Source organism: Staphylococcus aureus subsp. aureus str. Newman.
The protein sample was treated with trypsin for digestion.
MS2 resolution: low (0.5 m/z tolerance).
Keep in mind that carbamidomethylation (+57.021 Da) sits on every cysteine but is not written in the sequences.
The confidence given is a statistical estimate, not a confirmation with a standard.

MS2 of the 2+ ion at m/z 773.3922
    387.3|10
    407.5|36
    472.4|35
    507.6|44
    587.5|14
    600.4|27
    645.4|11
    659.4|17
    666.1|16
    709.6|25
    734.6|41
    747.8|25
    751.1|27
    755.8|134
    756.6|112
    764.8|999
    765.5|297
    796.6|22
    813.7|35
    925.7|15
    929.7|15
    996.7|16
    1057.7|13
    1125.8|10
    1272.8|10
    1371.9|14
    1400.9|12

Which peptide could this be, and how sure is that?
* QQFEAEGRQPSIR (prob. 0.99)

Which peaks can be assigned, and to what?
387.3 -> b3-NH3+, 407.5 -> y7++, 472.4 -> y4+, 507.6 -> y9++, 600.4 -> y5+, 709.6 -> y12++, 756.6 -> y6+, 764.8 -> parent-H2O++, 796.6 -> y7-NH3+, 813.7 -> y7+

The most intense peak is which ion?
For m/z 764.8, the assignment is parent-H2O++: the whole peptide after loss of water.

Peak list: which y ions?
y4, y5, y6, y7, y9 and y12.